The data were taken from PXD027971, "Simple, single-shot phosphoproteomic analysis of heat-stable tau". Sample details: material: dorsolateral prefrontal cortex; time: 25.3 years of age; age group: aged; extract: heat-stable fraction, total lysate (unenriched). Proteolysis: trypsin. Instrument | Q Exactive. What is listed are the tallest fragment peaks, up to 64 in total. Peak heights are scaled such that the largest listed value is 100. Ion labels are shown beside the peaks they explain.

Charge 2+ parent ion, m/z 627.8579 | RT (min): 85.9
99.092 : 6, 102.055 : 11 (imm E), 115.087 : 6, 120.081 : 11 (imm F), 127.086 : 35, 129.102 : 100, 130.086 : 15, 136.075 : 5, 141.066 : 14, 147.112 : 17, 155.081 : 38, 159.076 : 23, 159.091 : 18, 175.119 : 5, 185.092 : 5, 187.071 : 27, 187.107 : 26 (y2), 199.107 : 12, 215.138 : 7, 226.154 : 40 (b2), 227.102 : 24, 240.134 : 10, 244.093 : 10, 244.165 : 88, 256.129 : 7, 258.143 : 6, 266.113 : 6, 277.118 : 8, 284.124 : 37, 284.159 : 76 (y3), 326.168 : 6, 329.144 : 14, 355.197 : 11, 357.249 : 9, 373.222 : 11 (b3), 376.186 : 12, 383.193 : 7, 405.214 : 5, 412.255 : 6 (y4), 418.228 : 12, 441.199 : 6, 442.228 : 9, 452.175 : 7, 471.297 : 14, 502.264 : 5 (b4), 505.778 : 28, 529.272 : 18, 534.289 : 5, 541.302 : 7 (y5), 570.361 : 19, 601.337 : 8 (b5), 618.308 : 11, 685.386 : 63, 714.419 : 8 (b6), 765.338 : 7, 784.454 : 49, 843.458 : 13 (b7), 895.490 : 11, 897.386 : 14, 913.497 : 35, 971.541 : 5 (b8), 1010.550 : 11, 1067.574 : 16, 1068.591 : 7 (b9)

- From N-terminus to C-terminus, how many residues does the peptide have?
  A total of 11 residues.

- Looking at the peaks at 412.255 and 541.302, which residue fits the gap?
  The distance between the peaks is 129.047, which fits the residue mass of glutamate (E), 129.043.

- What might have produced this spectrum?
  PKFEVIEKPPA
Certainty: 99%
Runners-up: none